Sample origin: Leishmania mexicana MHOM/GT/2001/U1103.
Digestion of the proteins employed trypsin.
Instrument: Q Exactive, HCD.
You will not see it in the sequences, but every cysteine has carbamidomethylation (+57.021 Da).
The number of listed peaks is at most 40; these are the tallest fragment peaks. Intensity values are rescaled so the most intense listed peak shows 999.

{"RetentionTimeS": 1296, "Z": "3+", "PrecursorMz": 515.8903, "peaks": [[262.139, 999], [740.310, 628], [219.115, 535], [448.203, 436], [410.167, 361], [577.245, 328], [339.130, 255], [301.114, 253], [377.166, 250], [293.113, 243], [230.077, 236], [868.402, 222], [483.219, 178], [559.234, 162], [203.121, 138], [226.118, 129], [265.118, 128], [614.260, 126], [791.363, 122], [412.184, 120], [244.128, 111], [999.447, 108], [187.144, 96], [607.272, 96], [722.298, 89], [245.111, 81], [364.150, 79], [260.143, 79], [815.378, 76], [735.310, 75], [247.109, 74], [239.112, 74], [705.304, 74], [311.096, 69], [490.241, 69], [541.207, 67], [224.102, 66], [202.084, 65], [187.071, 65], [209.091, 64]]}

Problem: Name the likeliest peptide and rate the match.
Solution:
1. M[Oxidation]VNDAMKYEADDK 98%

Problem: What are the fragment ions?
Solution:
- y2, 262.14
- y3, 377.17
- y4, 448.20
- y5, 577.25
- y6, 740.31
- y7, 868.40
- y8, 999.45
- b2, 247.11
- y2-H2O, 244.13
- y2-NH3, 245.11
- y5-H2O, 559.23
- y6-H2O, 722.30
- b4-CH4SO, 412.18
- b5-CH4SO, 483.22
- b6-CH4SO, 614.26
- a2, 219.12
- int. DA, 187.07
- int. ND-CO, 202.08
- int. ND, 230.08
- int. MK, 260.14
- int. YE-CO, 265.12
- int. YE, 293.11
- int. NDA, 301.11
- int. YEA, 364.15

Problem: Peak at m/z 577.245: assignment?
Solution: Identity of m/z 577.245: y5 - the last 5 residues (EADDK), charge 1+.

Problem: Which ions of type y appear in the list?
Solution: y2, y3, y4, y5, y6, y7 and y8.

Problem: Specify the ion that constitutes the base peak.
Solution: The ion at m/z 262.139 is y2, corresponding to the last 2 residues (DK), charge 1+.